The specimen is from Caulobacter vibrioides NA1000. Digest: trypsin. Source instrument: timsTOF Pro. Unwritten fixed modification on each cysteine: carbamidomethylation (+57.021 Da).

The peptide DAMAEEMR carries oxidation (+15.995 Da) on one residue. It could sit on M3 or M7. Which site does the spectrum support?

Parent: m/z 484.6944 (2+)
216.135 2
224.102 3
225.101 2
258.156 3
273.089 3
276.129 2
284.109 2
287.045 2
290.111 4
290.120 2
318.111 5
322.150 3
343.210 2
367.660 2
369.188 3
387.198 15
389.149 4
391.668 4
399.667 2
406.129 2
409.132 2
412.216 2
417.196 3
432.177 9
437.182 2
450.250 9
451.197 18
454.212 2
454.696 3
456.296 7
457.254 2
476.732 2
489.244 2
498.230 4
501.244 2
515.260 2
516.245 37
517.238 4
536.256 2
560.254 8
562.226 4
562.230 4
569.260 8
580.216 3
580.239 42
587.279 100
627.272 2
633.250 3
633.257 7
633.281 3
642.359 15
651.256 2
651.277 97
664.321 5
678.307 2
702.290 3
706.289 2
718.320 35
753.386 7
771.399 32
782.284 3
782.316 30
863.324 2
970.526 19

M7 bears the modification, and the peptide is DAMAEEM[Oxidation]R. y3 at 451.197, y4 at 580.239 and y5 at 651.277 will fit M7 but will not fit M3.

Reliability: secure, 99%
Identified fragments: {"y2-CH4SO": 258.156, "a3": 290.120, "b3": 318.111, "y3-CH4SO": 387.198, "b4": 389.149, "internal EEM[Oxidation]": 406.129, "y3": 451.197, "y4-CH4SO": 516.245, "y4-H2O": 562.230, "y4": 580.239, "y5-CH4SO": 587.279, "y5": 651.277, "y6-CH4SO": 718.320, "y6": 782.316}